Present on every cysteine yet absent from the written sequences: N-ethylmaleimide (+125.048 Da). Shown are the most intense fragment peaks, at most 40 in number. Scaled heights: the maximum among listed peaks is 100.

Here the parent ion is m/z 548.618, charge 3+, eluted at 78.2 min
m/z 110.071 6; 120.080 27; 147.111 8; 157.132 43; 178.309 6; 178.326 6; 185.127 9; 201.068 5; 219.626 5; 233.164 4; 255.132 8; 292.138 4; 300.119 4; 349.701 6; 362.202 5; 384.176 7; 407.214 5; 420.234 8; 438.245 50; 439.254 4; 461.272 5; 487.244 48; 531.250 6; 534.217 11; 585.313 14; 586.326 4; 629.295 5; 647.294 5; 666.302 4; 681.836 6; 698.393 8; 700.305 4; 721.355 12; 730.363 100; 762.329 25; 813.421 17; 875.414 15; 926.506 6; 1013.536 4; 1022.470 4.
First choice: AIPDSFSIDLFPGHK (0.99)
Chemical formula: C77H114N18O22
Theoretical neutral mass: 1642.8355 Da
Share of listed intensity explained: 77%
Bonds covered: 9 of 14
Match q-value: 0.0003
Order taken from the database: A1-I2, D4-F6, P12-H14
Peak labels: y1 (147.11), y4 (438.25), y4^2+ (219.63), y5 (585.31), y6 (698.39), y6^2+ (349.70), y7 (813.42), y7^2+ (407.21), y8 (926.51), y9 (1013.54), y12^2+ (681.84), y13^2+ (730.36), y13^3+ (487.24), b2 (185.13), y4-18 (420.23), y13-18^2+ (721.36), a2 (157.13), internal PGH (292.14), internal PDS (300.12), internal PDSFS (534.22), imm H (110.07), imm F (120.08)

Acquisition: Species listed for the study: Yarrowia lipolytica and Rhodotorula toruloides. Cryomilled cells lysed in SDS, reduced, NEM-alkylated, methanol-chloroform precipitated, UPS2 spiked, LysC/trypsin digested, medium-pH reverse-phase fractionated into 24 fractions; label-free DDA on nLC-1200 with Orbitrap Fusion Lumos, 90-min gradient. The digest was prepared with trypsin. Ions fragmented via HCD.